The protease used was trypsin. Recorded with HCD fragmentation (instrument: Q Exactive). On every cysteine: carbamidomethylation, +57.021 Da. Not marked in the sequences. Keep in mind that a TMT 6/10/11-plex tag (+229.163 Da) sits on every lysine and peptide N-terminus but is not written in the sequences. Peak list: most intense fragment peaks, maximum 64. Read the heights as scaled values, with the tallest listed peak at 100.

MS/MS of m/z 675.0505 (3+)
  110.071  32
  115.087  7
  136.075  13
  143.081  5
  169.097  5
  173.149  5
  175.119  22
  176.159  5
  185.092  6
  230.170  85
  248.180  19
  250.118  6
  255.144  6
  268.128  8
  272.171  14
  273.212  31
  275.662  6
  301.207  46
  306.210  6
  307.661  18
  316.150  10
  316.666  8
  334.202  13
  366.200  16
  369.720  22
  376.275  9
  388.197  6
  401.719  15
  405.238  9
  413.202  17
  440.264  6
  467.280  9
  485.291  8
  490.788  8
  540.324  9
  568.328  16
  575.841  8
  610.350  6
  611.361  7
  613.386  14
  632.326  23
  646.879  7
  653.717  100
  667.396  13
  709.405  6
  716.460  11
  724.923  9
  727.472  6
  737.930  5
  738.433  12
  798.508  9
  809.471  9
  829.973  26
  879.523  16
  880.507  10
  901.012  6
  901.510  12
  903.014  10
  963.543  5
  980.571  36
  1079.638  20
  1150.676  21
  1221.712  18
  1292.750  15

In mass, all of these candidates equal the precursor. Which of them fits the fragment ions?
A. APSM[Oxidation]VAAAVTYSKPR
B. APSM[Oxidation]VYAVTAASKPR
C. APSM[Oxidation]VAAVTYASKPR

A.

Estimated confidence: 99%
What each peak is:
precursor-CH4SO+++	653.717
tag ion	230.170
b(1)+	301.207
y(6)+	980.571
a(1)+	273.212
b(4)+	632.326
y(1)+	175.119
y(8)+	1150.676
y(7)+	1079.638
y(9)+	1221.712
y(5)+	879.523
b(4)-CH4SO+	568.328
y(10)+	1292.750
y(2)+	272.171
imm(Y)	136.075
b(5)-CH4SO+	667.396
b(6)-CH4SO+	738.433
y(4)+	716.460
b(8)-CH4SO+	880.507
b(7)-CH4SO+	809.471
b(3)-H2O+	467.280
y(7)++	540.324
y(6)++	490.788
b(3)+	485.291
y(8)++	575.841
y(10)++	646.879
y(9)++	611.361
y(2)-NH3+	255.144
y(5)++	440.264
internal-TYSK	709.405
y(6)-NH3+	963.543